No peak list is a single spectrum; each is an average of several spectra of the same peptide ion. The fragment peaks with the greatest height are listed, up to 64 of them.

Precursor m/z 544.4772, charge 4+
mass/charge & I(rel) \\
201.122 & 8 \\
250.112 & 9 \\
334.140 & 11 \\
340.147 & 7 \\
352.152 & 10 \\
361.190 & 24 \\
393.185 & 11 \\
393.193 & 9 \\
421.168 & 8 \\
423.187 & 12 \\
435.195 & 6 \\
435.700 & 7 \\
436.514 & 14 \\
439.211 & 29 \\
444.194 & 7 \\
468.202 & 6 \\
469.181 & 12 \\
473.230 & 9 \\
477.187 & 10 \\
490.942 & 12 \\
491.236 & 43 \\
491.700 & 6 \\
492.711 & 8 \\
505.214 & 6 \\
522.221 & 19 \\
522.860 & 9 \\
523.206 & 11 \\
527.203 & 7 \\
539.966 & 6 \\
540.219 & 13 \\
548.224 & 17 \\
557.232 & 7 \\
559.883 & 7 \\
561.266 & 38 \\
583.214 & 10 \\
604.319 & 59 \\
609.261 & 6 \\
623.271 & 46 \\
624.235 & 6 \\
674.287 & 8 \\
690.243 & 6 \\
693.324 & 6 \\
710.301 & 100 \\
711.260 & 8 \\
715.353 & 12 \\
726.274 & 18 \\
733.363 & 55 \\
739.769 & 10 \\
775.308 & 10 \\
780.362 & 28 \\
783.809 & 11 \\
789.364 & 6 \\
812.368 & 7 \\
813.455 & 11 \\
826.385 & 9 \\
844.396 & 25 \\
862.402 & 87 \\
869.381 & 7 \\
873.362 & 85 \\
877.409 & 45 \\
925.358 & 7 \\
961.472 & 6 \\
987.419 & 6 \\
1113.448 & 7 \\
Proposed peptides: {"[+42.0106]-ATHAGEN[+0.9840]GSGHEN[+0.9840]GGGHAEWR": "99%"}
Modifications: acetylation on the N-terminus, deamidation on N7 and deamidation on N13; Chemical formula: C88H123N31O35; Calculated monoisotopic mass: 2173.8798 Da; Share of listed intensity explained: 24%; Bonds covered: 13 of 20
Explained peaks: 561.266 (y4), 361.190 (y2), 726.274 (y14^2+), 548.224 (y10-18^2+), 436.514 (y12^3+), 540.219 (parent-17^4+), 423.187 (b4), 490.942 (y19^4+), 523.206 (b11-17^2+), 783.809 (y15^2+), 334.140 (b3-18), 352.152 (b3), 775.308 (y15-17^2+), 522.860 (y15^3+), 492.711 (y9^2+), 869.381 (y8), 557.232 (y10^2+), 812.368 (y7), 925.358 (b10), 1113.448 (y10), 609.261 (b6), 539.966 (parent-18^4+), 435.195 (y8^2+)

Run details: The sample was prepared from Zea mays. Precursors were fragmented using CID.